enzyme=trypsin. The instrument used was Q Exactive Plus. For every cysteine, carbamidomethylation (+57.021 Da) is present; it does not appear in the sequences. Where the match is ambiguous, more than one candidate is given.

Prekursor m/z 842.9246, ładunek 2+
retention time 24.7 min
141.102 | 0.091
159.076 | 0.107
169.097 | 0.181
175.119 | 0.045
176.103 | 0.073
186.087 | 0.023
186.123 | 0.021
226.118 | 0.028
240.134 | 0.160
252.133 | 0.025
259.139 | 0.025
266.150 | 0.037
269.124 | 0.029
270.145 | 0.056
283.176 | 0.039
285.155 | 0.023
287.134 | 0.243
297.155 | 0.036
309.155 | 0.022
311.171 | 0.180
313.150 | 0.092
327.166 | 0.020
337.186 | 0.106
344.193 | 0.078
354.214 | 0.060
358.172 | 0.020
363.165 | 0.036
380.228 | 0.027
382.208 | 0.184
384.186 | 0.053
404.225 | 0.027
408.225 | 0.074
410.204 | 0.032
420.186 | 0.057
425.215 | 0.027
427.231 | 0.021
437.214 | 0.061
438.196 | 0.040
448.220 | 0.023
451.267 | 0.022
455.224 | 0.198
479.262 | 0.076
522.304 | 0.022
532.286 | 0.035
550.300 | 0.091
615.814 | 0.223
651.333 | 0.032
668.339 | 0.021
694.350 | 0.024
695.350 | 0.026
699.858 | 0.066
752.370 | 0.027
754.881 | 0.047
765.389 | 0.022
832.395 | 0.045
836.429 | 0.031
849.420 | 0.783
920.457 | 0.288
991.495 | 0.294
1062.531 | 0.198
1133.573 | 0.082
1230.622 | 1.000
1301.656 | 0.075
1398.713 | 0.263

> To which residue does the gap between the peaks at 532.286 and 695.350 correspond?
Spacing 163.064 -> tyrosine (Y), residue mass 163.063.

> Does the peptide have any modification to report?
Negative.

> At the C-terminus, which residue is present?
Arginine (R)

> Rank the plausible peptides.
TGQPAPAAAAPGYQTQR [very high, 99%]

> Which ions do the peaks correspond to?
ion	m/z
int. PA-CO	141.102
b2	159.076
int. PA	169.097
y1	175.119
int. GQ	186.087
int. QP	226.118
int. APA	240.134
a3	259.139
int. PAP	266.150
b3-H2O	269.124
int. AAAA	285.155
b3	287.134
int. QPA	297.155
int. APAA	311.171
int. PAPA	337.186
int. QTQ	358.172
int. PAAAA	382.208
b4	384.186
y3	404.225
int. PAPAA	408.225
a5	427.231
b5-H2O	437.214
b5-NH3	438.196
b5	455.224
int. PAPAAA	479.262
y4	532.286
y12++	615.814
y13++	651.333
b8	694.350
y5	695.350
y14++	699.858
y6	752.370
y15-H2O++	754.881
b9	765.389
y7-NH3	832.395
b10	836.429
y7	849.420
y8	920.457
y9	991.495
y10	1062.531
y11	1133.573
y12	1230.622
y13	1301.656
y14	1398.713

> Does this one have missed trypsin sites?
No missed cleavages.

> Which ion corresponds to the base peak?
The signal at m/z 1230.622 corresponds to y12, namely the last 12 residues (PAAAAPGYQTQR), charge 1+.

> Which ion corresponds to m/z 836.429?
The peak at m/z 836.429 is assigned to b10, which represents the first 10 residues (TGQPAPAAAA), charge 1+.

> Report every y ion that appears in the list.
y1, y3, y4, y5, y6, y7, y8, y9, y10, y11, y12, y13 and y14.